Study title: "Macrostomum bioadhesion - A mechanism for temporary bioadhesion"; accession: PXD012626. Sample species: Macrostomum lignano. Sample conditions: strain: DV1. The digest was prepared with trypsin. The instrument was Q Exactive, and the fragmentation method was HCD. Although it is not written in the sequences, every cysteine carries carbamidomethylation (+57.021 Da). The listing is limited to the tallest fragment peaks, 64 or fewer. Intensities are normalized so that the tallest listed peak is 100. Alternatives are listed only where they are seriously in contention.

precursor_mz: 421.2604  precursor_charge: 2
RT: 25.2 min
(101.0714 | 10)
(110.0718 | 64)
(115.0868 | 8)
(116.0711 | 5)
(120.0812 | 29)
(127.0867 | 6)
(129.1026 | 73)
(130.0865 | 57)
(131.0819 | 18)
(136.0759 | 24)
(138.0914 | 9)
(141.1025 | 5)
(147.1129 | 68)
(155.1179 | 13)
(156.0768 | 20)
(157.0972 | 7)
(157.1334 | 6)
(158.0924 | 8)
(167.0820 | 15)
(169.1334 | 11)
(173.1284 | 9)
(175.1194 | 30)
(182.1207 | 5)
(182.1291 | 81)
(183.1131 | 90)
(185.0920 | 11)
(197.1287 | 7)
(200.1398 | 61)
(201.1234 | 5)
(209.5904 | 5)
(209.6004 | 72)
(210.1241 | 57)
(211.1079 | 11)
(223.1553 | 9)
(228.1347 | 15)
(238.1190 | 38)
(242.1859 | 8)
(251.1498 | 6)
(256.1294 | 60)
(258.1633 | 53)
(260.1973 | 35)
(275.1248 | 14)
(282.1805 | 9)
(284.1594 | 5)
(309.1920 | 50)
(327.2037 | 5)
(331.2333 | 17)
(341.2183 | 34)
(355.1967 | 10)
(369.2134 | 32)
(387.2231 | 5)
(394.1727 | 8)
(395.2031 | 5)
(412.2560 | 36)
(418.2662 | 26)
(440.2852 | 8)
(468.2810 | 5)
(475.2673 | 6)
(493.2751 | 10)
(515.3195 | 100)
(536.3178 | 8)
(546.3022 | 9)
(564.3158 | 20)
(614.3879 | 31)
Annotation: 515.3195 -> y5; 129.1026 -> y1-18; 147.1129 -> y1; 200.1398 -> a2; 256.1294 -> internal PSA; 210.1241 -> b2-18; 130.0865 -> y1-17; 258.1633 -> y5^2; 309.1920 -> b3-18; 238.1190 -> internal PSA-18; 412.2560 -> precursor-18^2; 260.1973 -> y2; 369.2134 -> internal PSAL; 614.3879 -> y6; 418.2662 -> y4; 564.3158 -> b6-18; 331.2333 -> y3; 167.0820 -> internal PS-18; 228.1347 -> b2; 211.1079 -> b2-17; 185.0920 -> internal PS; 169.1334 -> internal VP-28; 101.0714 -> a1; 355.1967 -> internal VPSA; 493.2751 -> b5-18; 242.1859 -> y2-18; 197.1287 -> internal VP; 157.0972 -> internal PS-28; 327.2037 -> b3; 201.1234 -> y4-17^2; 284.1594 -> internal VPS
Sequences that fit: {"QVVPSALK": "high, 99%"}
Elemental formula: C38H68N10O11
Calculated mass: 840.5069 Da
Share of listed intensity explained: 60%
Backbone bonds with an ion: 6 of 7
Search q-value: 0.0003
Stretches of unproven order: Q1-V2